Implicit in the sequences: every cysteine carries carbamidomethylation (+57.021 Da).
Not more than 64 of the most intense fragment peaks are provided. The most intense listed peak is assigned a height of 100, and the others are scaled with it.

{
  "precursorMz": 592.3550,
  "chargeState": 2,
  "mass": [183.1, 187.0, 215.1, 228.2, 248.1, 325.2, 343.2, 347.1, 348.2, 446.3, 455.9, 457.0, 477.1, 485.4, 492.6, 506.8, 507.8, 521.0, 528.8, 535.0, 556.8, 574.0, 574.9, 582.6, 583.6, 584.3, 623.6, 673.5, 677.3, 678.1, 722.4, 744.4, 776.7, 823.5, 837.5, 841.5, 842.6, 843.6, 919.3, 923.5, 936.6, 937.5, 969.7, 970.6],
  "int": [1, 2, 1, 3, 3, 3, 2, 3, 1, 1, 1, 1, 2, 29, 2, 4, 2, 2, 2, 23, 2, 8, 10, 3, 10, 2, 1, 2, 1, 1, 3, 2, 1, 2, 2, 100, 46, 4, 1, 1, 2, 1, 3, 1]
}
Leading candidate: DVKPANIVVTK
Estimated confidence: low
Other contenders: DVKPANLVVTK [low]
These differ only by I and L, which have the same mass.
Measured neutral mass: 1182.695 Da
Assigned peaks, assuming the first: 248.1 y2 | 347.1 y3 | 446.3 y4 | 744.4 y7 | 841.5 y8 | 969.7 y9 | 485.4 y9^2 | 535.0 y10^2 | 215.1 b2 | 343.2 b3 | 837.5 b8 | 936.6 b9 | 823.5 y8-H2O | 325.2 b3-H2O | 187.0 a2 | 583.6 precursor-H2O^2 | 842.6 y8 isotope | 937.5 b9 isotope | 970.6 y9 isotope

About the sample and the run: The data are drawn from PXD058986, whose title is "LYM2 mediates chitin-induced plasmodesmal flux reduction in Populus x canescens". The material is from Populus tremula x Populus alba. Leaf extract chitin magnetic-bead pull-down, SDS-PAGE, excised gel region in-gel trypsin digest, C18 stage tip; nanoLC on Acclaim PepMap RSLC, Orbitrap Velos Pro, data-dependent top15 CID in ion trap (MaxQuant peak lists). Sample conditions: strain: INRA 717-1B4; material: leaf; extract: chitin bead affinity pull-down, SDS-PAGE gel slice in-gel tryptic digest. The peptides result from digestion with trypsin. The spectra were recorded on LTQ Orbitrap Velos. Fragment tolerance: 0.5 m/z.